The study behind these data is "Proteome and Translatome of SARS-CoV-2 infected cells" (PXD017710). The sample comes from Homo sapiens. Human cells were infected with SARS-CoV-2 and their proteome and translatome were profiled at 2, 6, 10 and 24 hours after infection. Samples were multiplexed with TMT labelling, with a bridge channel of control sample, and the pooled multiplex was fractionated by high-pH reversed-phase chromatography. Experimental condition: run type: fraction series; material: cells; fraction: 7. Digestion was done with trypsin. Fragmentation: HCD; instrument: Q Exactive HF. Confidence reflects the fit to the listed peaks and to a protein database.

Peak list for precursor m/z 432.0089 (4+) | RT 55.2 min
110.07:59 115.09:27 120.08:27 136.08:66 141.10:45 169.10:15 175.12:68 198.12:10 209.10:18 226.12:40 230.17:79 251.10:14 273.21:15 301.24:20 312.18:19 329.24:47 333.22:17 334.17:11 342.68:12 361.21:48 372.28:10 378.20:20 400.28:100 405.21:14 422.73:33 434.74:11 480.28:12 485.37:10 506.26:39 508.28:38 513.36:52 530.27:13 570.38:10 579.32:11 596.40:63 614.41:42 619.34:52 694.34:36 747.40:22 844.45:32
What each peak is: 175.12 (y1) | 312.18 (y2) | 506.26 (y4) | 619.34 (y5) | 747.40 (y6) | 844.45 (y7) | 422.73 (y7++) | 329.24 (b1) | 400.28 (b2) | 513.36 (b3) | 614.41 (b4) | 596.40 (b4-H2O) | 301.24 (a1) | 372.28 (a2) | 485.37 (a3) | 141.10 (internal PA-CO) | 169.10 (internal PA) | 198.12 (internal PQ-CO) | 226.12 (internal PQ) | 110.07 (imm H) | 230.17 (tag ion)
First choice: (tmt)-VAITVPAPQLGHHR (confident, 99%)
Elemental formula: C75[13C]4H130N23[15N]O19 | Calculated monoisotopic mass: 1724.0049 Da | Share of listed intensity explained: 67% | Backbone bonds with an ion: 10 of 13 | Measured neutral mass: 1724.006 Da | Stretches of unproven order: V5-A7, G11-H12